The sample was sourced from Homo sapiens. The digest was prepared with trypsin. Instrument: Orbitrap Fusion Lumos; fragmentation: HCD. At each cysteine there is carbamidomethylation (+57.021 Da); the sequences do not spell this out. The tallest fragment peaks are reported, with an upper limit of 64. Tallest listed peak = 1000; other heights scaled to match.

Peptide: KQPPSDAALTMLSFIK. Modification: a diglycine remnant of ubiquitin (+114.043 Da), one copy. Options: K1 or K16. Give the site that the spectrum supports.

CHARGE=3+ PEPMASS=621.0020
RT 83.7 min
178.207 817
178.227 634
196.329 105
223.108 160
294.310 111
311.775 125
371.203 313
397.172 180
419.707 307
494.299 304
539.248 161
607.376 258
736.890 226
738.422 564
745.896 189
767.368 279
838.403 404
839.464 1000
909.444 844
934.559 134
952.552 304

A fit to y6 at 738.422, y7 at 839.464 and b8 at 909.444 is obtained with K1 and not with K16. Answer: K1 (K(+114.04)QPPSDAALTMLSFIK).

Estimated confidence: 99%
Annotation: 371.20 [b2], 397.17 [internal PPSD], 419.71 [b7++], 494.30 [y4], 539.25 [internal PPSDAA], 607.38 [y5], 736.89 [y14-H2O++], 738.42 [y6], 745.90 [y14++], 767.37 [b6], 838.40 [b7], 839.46 [y7], 909.44 [b8], 934.56 [y8-H2O], 952.55 [y8]